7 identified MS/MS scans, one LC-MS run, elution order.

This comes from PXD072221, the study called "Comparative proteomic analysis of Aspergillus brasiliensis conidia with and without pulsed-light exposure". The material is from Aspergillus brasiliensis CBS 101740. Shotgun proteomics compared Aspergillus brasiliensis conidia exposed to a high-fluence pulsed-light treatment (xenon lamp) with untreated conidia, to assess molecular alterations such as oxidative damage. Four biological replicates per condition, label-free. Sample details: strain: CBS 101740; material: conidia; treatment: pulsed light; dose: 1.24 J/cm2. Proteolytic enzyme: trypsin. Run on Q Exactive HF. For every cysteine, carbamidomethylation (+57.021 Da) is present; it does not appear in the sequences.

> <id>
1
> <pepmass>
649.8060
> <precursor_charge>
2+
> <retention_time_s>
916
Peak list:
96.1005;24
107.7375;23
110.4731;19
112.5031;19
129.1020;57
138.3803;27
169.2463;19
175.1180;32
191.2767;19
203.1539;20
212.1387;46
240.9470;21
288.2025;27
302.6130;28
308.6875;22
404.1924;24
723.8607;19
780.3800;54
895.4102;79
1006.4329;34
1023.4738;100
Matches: {"M[+15.9949]KQDYEAEIR": "99%"}
Share of listed intensity explained: 56% | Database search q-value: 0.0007 | From protein: Transcriptional repressor Tup1 N-terminal domain-containing protein (ASPBRDRAFT_77492, A0A1L9UC97)
What each peak is: y1 = 175.1180, y2 = 288.2025, y6 = 780.3800, y7 = 895.4102, y8 = 1023.4738, b3 = 404.1924, y8-NH3 = 1006.4329, b2-CH4SO = 212.1387

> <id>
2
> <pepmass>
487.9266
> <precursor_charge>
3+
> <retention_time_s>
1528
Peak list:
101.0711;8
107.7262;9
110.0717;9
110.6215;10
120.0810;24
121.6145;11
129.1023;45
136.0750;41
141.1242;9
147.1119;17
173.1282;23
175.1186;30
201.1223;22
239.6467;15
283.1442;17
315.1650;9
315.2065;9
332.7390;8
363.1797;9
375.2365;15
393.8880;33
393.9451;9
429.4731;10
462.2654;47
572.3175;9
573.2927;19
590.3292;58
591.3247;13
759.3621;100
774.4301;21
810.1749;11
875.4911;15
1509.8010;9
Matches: {"VRDATTDIQSSLR": "90%"}
Share of listed intensity explained: 51% | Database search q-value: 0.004 | From protein: V-type proton ATPase catalytic subunit A (ASPBRDRAFT_116868, A0A1L9UVR8)
What each peak is: y1 = 175.1186, y3 = 375.2365, y4 = 462.2654, y5 = 590.3292, b7 = 759.3621, y5-H2O = 572.3175, y5-NH3 = 573.2927, b2-NH3++ = 120.0810, int. SL-CO = 173.1282, int. SL = 201.1223, imm. Q = 101.0711

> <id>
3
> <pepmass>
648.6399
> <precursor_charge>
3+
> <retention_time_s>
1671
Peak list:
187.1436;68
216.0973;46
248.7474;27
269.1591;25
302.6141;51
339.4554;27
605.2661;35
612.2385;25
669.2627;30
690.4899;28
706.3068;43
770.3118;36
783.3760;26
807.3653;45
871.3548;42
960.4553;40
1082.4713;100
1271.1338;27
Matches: {"AGSVTDTAKEITTGGM[+15.9949]NM[+15.9949]K": "90%"}
Share of listed intensity explained: 35% | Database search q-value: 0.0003 | From protein: Uncharacterized protein (ASPBRDRAFT_191808, A0A1L9UV60)
What each peak is: y5 = 612.2385, y6 = 669.2627, y7 = 770.3118, y8 = 871.3548, b3 = 216.0973, b10 = 960.4553, y6-CH4SO = 605.2661

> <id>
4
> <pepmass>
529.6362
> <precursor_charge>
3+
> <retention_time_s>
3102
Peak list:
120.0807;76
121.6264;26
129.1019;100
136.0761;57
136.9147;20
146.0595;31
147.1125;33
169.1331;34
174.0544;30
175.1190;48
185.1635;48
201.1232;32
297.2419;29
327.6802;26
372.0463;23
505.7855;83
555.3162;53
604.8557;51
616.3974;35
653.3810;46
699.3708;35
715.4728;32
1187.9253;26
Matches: {"[-17.0265]-QGLPVVPQGHLFRR": "90%"}
Share of listed intensity explained: 31% | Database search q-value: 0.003 | From protein: Translation initiation factor 5A-like N-terminal domain-containing protein (ASPBRDRAFT_29489, A0A1L9ULJ6)
What each peak is: y1 = 175.1190, y8++ = 505.7855, y10++ = 604.8557, y11++ = 653.3810, imm. F = 120.0807

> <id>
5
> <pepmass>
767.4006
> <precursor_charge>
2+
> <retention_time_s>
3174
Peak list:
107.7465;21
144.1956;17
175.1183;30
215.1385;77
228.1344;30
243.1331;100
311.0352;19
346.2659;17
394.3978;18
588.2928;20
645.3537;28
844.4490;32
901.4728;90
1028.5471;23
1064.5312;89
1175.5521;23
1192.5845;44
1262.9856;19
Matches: {"ELVQYGAQEVLER": "99%"}
Share of listed intensity explained: 75% | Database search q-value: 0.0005 | From protein: Arp2/3 complex 34 kDa subunit (ASPBRDRAFT_40167, A0A1L9UTK4)
What each peak is: y1 = 175.1183, y5 = 645.3537, y7 = 844.4490, y8 = 901.4728, y9 = 1064.5312, y10 = 1192.5845, b2 = 243.1331, a2 = 215.1385, int. VQ = 228.1344

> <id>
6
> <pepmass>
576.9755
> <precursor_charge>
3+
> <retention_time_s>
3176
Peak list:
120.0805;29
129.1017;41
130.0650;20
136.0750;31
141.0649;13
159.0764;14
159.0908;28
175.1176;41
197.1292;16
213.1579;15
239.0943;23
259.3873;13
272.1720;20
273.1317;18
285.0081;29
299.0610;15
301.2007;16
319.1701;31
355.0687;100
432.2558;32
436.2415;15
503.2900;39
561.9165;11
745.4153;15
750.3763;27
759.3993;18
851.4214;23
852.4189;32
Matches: {"GTEVGKDSPLEIALGSR": "90%"}
Share of listed intensity explained: 26% | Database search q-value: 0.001 | From protein: Dolichyl-phosphate-mannose--protein mannosyltransferase (ASPBRDRAFT_673745, A0A1L9UN27)
What each peak is: y1 = 175.1176, y3 = 319.1701, y4 = 432.2558, y5 = 503.2900, y7 = 745.4153, b2 = 159.0764, b2-H2O = 141.0649

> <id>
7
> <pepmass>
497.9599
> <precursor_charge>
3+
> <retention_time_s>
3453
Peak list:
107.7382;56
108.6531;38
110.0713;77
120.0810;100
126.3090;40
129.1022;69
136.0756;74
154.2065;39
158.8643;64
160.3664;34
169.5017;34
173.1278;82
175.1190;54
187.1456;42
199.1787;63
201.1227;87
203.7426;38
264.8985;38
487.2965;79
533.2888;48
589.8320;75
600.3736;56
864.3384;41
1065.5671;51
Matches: {"VTILGGDVHLAAIGR": "90%"}
Share of listed intensity explained: 44% | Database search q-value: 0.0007 | From protein: PhoD-like phosphatase domain-containing protein (ASPBRDRAFT_54107, A0A1L9UR14)
What each peak is: y1 = 175.1190, y5 = 487.2965, y6 = 600.3736, y11 = 1065.5671, y11++ = 533.2888, y12++ = 589.8320, b2 = 201.1227, a2 = 173.1278, imm. H = 110.0713